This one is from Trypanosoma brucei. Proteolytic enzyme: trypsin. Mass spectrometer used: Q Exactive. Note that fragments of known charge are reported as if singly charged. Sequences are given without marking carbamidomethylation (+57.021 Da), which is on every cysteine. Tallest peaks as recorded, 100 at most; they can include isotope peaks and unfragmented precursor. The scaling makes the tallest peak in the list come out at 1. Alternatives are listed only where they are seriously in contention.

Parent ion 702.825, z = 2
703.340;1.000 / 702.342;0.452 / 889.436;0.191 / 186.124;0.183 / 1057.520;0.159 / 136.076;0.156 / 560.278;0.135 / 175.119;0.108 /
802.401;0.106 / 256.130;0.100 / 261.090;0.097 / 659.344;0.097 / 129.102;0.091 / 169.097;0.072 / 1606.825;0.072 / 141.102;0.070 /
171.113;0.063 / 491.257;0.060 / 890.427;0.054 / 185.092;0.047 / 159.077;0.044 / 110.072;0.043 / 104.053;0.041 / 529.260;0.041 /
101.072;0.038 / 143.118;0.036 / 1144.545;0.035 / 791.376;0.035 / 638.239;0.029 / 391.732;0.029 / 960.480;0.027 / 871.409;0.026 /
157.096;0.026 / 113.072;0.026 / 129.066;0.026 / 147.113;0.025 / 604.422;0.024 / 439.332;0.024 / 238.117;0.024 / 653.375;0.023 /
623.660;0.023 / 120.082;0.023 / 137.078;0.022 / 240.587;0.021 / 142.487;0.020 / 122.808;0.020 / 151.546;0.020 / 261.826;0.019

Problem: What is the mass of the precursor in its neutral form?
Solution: A neutral mass of 1403.635 Da follows from (m/z − 1.00728) × 2.

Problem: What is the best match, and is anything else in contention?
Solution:
1. MESPASVPDSAGTR: very high, 99%

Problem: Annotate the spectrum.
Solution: {"104.053": "imm M", "175.119": "y1", "238.117": "internal SPA-H2O", "256.130": "internal SPA", "261.090": "b2", "491.257": "y5", "529.260": "y11++", "802.401": "y8", "871.409": "y9-H2O", "889.436": "y9", "960.480": "y10", "1057.520": "y11", "1144.545": "y12"}

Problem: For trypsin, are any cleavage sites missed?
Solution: Count: 0.

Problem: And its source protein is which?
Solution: Synaptobrevin-type vesicle transport protein, putative (Tb10.61.1380, Q387Z8), residues 46 to 59.

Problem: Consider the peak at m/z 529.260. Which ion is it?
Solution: The ion y11++ accounts for m/z 529.260: the last 11 residues (PASVPDSAGTR), charge 2+.

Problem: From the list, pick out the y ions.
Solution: y1, y5, y8, y9, y10, y11 and y12.